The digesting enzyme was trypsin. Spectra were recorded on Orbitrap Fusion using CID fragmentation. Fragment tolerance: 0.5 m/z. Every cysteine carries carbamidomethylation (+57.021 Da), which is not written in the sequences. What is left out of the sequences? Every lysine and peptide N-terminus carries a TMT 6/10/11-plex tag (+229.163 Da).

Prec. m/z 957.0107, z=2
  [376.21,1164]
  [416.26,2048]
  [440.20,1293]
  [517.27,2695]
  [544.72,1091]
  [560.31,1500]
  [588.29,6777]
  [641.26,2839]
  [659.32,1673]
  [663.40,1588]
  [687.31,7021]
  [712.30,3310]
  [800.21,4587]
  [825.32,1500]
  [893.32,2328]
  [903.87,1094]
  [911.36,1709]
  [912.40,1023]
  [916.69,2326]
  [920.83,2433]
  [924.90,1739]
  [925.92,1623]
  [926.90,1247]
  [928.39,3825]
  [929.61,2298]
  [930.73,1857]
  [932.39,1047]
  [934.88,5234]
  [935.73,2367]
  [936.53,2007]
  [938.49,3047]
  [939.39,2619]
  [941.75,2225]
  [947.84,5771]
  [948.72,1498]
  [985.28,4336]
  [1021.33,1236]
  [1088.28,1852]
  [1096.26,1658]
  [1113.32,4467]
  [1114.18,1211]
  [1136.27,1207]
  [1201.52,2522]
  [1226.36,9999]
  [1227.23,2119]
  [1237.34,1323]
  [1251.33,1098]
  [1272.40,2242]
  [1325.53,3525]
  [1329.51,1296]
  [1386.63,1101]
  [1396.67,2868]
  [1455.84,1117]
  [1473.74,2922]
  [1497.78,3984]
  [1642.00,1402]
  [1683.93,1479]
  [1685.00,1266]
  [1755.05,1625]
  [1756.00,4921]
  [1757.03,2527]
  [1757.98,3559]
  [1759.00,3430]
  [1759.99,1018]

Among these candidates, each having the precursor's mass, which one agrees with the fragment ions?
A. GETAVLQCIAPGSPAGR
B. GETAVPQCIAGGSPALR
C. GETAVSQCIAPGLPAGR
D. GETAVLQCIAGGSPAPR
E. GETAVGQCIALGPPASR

GETAVLQCIAGGSPAPR (D).

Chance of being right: 0.99
Identified fragments:
416.26	b2
440.20	y4
517.27	b3
560.31	a4
588.29	b4
641.26	y7
659.32	a5
663.40	y13^2+
687.31	b5
712.30	y8
800.21	b6
825.32	y9
911.36	b7-17
912.40	b7-17 13C
928.39	b7
947.84	prec-18^2+
985.28	y10
1113.32	y11
1114.18	y11 13C
1201.52	b9
1226.36	y12
1227.23	y12 13C
1325.53	y13
1329.51	b11
1386.63	b12
1396.67	y14
1473.74	b13
1497.78	y15
1642.00	b15